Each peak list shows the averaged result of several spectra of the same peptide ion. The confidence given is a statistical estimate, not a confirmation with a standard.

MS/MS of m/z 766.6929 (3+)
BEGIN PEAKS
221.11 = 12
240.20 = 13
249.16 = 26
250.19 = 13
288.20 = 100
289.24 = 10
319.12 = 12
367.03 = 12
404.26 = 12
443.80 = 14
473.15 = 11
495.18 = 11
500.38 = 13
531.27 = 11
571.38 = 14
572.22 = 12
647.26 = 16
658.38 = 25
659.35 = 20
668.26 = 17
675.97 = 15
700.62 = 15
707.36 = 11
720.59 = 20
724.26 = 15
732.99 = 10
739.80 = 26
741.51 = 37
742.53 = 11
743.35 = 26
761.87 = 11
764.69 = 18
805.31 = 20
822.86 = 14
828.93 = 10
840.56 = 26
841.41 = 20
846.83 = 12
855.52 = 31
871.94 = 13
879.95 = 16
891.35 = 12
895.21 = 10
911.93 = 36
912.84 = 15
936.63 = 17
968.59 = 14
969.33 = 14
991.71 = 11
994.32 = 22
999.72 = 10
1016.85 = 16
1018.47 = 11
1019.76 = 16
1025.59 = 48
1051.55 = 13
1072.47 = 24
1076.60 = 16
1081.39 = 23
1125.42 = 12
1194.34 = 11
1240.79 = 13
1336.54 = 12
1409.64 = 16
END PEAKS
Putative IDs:
  M(ox)TNLNYQQTHFVM(ox)SAPDIR: confident, 99%
Molecular formula: C98H152N28O32S2
Protein: Probable GTP-binding protein EngB (engB, P0A6P7)
Location: 1-19
Organism: Escherichia coli
Peak identities: 288.20 [y2], 1025.59 [y17^2], 911.93 [y15^2], 249.16 [b2], 658.38 [y6], 805.31 [y7], 571.38 [y5], 968.59 [y16^2], 500.38 [y4], 1051.55 [y9], 221.11 [a2]

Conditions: The sample comes from Escherichia coli. Fragmentation was done with HCD. Fragments were measured at unit resolution, so match them within 0.5 m/z.